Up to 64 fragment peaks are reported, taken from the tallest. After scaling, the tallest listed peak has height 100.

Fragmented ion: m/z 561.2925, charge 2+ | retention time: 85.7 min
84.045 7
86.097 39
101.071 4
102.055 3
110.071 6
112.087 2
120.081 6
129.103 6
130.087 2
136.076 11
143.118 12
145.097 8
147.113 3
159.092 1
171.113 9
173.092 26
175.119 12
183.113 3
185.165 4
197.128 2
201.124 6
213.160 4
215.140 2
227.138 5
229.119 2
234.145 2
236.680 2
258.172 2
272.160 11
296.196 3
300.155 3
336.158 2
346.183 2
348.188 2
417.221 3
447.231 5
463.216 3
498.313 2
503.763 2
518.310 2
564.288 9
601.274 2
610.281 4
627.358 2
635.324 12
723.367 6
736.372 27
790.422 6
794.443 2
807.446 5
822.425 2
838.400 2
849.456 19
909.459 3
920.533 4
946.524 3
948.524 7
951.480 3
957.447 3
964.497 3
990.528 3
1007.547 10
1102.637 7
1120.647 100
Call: AVEVLFDNSK
Certainty: probable
Mods: none; Calculated mass: 1120.5764 Da; Cleavages seen: 8 of 9; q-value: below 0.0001; From protein: Ribosomal L1 domain-containing protein 1 (Rsl1d1, A0A0G2JY68); Neutral mass: 1120.570 Da; Residues the ladder does not order: A1-V2
Marked peaks:
84.045 7 imm(E-H2O)
86.097 39 imm(L/I)
101.071 4 unassigned
102.055 3 imm(E)
110.071 6 unassigned
112.087 2 unassigned
120.081 6 imm(F)
129.103 6 y1-H2O
130.087 2 y1-NH3
136.076 11 unassigned
143.118 12 a2
145.097 8 unassigned
147.113 3 y1
159.092 1 unassigned
171.113 9 b2
173.092 26 unassigned
175.119 12 unassigned
183.113 3 unassigned
185.165 4 unassigned
197.128 2 unassigned
201.124 6 unassigned
213.160 4 unassigned
215.140 2 unassigned
227.138 5 unassigned
229.119 2 unassigned
234.145 2 y2
236.680 2 unassigned
258.172 2 unassigned
272.160 11 a3
296.196 3 unassigned
300.155 3 b3
336.158 2 unassigned
346.183 2 unassigned
348.188 2 y3
417.221 3 unassigned
447.231 5 unassigned
463.216 3 y4
498.313 2 unassigned
503.763 2 unassigned
518.310 2 unassigned
564.288 9 unassigned
601.274 2 unassigned
610.281 4 y5
627.358 2 unassigned
635.324 12 unassigned
723.367 6 y6
736.372 27 unassigned
790.422 6 unassigned
794.443 2 unassigned
807.446 5 unassigned
822.425 2 unassigned
838.400 2 unassigned
849.456 19 unassigned
909.459 3 unassigned
920.533 4 unassigned
946.524 3 unassigned
948.524 7 unassigned
951.480 3 y8
957.447 3 unassigned
964.497 3 unassigned
990.528 3 unassigned
1007.547 10 unassigned
1102.637 7 unassigned
1120.647 100 unassigned
Apparently also in the isolation window: TAVLTAFANGR [z=2] - b2 at 173.09, y1 at 175.12, y3 at 346.18, y4 at 417.22, y5 at 564.29, y6 at 635.32, y7 at 736.37, y8 at 849.46, y9 at 948.52

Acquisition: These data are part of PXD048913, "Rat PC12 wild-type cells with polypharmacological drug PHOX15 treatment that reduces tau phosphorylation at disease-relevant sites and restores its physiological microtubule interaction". The sample was prepared from Rattus norvegicus. Proteolysis was carried out with trypsin. Instrument = Q Exactive.